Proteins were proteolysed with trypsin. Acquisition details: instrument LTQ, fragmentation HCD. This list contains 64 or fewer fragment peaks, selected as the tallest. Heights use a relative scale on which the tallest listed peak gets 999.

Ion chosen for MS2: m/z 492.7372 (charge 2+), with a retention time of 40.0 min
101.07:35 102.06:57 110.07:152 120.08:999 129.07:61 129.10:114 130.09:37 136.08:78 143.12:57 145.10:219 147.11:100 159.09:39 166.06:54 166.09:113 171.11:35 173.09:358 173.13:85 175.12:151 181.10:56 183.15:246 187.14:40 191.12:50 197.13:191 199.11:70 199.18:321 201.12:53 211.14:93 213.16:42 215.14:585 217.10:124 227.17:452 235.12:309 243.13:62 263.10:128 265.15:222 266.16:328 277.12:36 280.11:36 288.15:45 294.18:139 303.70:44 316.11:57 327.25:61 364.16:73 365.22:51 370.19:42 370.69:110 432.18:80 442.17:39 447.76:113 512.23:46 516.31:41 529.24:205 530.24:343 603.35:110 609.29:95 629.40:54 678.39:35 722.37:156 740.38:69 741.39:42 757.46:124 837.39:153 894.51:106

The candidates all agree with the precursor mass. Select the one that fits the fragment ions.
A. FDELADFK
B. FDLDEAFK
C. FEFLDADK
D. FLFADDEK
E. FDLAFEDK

Answer: B
Series b and y, matched ions: 5 for A, 7 for B, 3 for C, 2 for D and 5 for E.

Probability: 0.99
Annotated peaks:
imm(E)	102.06
imm(F)	120.08
y(1)-H2O	129.10
y(1)-NH3	130.09
y(1)	147.11
b(2)	263.10
y(2)	294.18
int(DEA)	316.11
y(3)	365.22
y(5)	609.29
y(6)	722.37
y(7)	837.39